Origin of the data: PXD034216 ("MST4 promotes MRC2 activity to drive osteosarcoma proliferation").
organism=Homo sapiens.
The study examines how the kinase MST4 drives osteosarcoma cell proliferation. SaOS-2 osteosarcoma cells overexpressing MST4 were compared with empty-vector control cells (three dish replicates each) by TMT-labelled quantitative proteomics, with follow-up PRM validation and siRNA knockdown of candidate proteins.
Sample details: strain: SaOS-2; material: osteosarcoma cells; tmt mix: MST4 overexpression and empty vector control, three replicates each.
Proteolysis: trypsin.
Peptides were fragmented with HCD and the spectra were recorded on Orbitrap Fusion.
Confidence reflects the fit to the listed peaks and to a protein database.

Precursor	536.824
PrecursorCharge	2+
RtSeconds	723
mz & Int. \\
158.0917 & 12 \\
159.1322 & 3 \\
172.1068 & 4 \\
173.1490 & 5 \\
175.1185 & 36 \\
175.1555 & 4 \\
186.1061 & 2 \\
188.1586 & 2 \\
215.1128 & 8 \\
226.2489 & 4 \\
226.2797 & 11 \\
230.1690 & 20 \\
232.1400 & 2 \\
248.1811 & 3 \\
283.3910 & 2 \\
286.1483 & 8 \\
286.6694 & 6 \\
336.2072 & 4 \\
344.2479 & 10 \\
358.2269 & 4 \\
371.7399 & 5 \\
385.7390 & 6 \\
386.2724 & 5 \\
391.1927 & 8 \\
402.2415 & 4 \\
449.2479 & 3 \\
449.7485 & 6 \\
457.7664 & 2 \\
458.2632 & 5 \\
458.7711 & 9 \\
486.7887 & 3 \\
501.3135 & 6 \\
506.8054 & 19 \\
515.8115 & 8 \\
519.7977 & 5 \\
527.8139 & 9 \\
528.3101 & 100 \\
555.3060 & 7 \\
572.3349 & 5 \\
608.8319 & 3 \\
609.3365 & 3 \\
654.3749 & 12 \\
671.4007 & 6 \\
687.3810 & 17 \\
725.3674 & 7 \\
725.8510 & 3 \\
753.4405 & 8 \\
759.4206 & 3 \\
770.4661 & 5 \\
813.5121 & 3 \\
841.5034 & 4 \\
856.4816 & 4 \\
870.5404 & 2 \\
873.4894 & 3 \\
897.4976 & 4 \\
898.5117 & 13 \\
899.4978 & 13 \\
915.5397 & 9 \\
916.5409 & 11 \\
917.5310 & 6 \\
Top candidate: (+229.16)-RGEVVAGR
How sure: probable
Mods: a TMT 6/10/11-plex tag on the N-terminus | Chemical formula: C42[13C]4H82N15[15N]O13 | Bonds covered: 6 of 7 | Taxon: Homo sapiens | Measured neutral mass: 1071.633 Da
Interpreted peaks:
y1-NH3+: 158.09
y1+: 175.12
y2-NH3+: 215.11
cleaved tag: 230.17
y2+: 232.14
y3-NH3+: 286.15
b4++: 336.21
b5++: 385.74
b1+: 386.27
y4+: 402.24
y5+: 501.31
prec-H2O++: 527.81
prec-NH3++: 528.31
b3-NH3+: 555.31
b3+: 572.33
b4-NH3+: 654.37
b4+: 671.40
y7+: 687.38
b5-NH3+: 753.44
b5+: 770.47
a6+: 813.51
b6+: 841.50